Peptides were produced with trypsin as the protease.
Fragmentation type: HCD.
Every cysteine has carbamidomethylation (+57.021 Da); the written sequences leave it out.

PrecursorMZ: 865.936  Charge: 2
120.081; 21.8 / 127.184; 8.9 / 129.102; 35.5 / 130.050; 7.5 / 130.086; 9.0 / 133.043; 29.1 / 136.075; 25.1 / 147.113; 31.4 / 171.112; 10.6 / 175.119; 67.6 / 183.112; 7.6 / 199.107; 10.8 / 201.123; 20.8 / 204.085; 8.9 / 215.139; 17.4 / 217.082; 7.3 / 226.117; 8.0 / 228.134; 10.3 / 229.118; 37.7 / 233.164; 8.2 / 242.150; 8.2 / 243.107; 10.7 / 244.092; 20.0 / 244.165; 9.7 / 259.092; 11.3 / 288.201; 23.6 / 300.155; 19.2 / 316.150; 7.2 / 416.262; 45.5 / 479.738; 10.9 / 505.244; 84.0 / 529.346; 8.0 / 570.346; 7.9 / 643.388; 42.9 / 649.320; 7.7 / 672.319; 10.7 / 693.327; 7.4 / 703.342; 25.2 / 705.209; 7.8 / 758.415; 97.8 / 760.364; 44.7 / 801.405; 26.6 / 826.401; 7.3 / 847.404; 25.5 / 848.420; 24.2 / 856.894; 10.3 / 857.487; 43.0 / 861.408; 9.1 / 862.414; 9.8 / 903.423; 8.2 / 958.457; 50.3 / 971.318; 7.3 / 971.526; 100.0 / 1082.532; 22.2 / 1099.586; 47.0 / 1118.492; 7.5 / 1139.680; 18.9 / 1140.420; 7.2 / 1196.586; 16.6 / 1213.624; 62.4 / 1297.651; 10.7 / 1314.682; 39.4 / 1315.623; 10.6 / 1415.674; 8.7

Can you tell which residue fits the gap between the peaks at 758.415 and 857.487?
The gap equals 99.072 and corresponds to valine (V), which has a residue mass of 99.068.

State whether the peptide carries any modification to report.
No, there is none to report.

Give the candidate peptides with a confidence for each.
{"IDSTTNQNVDNLQIR": "almost certain"}

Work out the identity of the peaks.
971.526: y8
758.415: y6
175.119: y1
1213.624: y10
1099.586: y9
416.262: y3
857.487: y7
643.388: y5
1314.682: y11
229.118: b2
288.201: y2
201.123: a2
243.107: int. NQ
1297.651: y11-NH3
1315.623: b12
228.134: int. NL
242.150: int. LQ
529.346: y4
316.150: b3

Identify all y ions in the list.
y1, y2, y3, y4, y5, y6, y7, y8, y9, y10 and y11.

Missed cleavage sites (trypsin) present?
No missed cleavages.

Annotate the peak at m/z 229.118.
Peak at m/z 229.118, assigned b2: the first 2 residues (ID), charge 1+.

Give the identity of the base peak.
At m/z 971.526: y8, corresponding to the last 8 residues (NVDNLQIR), charge 1+.